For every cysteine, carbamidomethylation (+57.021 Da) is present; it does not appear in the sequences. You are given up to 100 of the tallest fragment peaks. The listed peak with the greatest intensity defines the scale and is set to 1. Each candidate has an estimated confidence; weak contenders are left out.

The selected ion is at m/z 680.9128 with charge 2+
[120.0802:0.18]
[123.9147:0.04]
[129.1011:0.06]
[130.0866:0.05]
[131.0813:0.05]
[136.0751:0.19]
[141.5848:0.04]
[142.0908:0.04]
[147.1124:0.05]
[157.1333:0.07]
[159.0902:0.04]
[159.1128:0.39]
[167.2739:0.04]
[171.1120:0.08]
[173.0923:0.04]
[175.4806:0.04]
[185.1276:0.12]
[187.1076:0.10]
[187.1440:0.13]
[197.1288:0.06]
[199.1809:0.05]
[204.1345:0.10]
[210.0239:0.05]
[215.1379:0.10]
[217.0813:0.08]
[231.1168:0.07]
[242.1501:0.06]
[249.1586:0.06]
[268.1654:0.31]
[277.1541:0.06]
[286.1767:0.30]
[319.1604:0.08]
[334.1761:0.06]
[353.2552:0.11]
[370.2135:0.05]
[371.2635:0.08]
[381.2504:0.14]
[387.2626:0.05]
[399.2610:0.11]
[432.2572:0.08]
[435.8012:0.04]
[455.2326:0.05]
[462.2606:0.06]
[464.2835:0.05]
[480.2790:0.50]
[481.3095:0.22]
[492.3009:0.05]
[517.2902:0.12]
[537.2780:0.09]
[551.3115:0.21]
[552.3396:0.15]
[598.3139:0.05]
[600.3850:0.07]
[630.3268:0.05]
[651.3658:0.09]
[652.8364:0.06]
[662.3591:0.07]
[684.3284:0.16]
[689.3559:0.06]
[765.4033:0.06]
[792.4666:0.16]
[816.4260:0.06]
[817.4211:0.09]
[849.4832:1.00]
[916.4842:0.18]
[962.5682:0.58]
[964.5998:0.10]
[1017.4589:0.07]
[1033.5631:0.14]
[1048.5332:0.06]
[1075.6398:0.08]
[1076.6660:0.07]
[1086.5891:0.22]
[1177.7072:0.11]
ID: LATLLGLQAPPTR(+10.01)
Confidence: very high
Close rivals: -
Calculated mass: 1359.8114 Da | Precursor mass error: -0.2 ppm | Matched intensity: 48% | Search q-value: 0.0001 | Protein: Eukaryotic translation initiation factor 3 subunit A (EIF3A, Q14152) | Position in protein: 355-367 | Species: Homo sapiens | Observed mass: 1359.811 Da
Interpreted peaks: y(4) at 480.2790, y(5) at 551.3115, y(7) at 792.4666, y(8) at 849.4832, y(9) at 962.5682, b(2) at 185.1276, b(3) at 286.1767, b(4) at 399.2610, b(11) at 1075.6398, y(4)-18 at 462.2606, y(6)-17 at 662.3591, b(3)-18 at 268.1654, b(4)-18 at 381.2504, a(2) at 157.1333, a(4) at 371.2635, internal-LG at 171.1120, internal-AT at 173.0923, internal-TL-28 at 187.1440, internal-TL-18 at 197.1288, internal-TL at 215.1379, internal-LQ at 242.1501

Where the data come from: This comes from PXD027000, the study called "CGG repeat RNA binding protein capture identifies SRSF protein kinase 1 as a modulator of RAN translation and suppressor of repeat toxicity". The biological material was derived from Homo sapiens. The sample: strain: HEK293T; material: cells; extract: FLAG pull-down of PP7-tagged RNA. The sample was digested using trypsin. Instrument = Orbitrap Fusion; fragmentation = HCD.